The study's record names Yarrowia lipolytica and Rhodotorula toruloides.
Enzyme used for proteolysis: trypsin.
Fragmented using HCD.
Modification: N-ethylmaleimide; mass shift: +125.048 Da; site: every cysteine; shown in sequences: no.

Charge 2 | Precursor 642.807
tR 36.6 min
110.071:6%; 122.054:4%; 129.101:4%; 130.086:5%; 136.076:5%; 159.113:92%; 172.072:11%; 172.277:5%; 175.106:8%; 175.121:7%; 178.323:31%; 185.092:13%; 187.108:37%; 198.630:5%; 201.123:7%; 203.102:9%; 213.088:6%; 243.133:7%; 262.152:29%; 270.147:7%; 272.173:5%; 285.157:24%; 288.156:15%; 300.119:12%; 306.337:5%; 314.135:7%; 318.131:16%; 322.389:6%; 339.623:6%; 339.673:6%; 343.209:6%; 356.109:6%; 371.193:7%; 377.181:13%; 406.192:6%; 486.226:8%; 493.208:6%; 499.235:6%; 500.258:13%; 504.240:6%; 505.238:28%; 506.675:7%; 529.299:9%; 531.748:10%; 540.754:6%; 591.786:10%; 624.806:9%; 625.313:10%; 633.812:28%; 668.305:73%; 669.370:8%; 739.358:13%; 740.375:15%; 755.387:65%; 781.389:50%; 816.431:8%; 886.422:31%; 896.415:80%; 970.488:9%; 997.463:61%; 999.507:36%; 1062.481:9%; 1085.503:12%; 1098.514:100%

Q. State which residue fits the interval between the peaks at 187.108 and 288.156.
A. Taking the difference yields 101.048, in agreement with threonine (T), residue mass 101.048.

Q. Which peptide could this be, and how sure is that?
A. SVTTDIYQDSR (0.99)

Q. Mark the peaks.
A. 175.12: y1 +R; 262.15: y2 +S; 377.18: y3 +D; 505.24: y4 +Q; 668.31: y5 +Y; 781.39: y6 +I; 896.42: y7 +D; 997.46: y8 +T; 499.24: y8++; 1098.51: y9 +T; 187.11: b2 +SV; 288.16: b3 +T; 504.24: b5 +TD; 540.75: y9-H2O++; 270.15: b3-H2O; 371.19: b4-H2O; 486.23: b5-H2O; 159.11: a2; 633.81: precursor-H2O++; 185.09: int TT-H2O; 201.12: int VT; 203.10: int TT; 300.12: int TTD-H2O; 318.13: int TTD; 136.08: imm Y

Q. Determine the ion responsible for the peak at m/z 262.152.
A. Peak m/z 262.152 -> y2: the last 2 residues (SR), charge 1+.

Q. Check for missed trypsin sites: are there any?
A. Zero missed sites.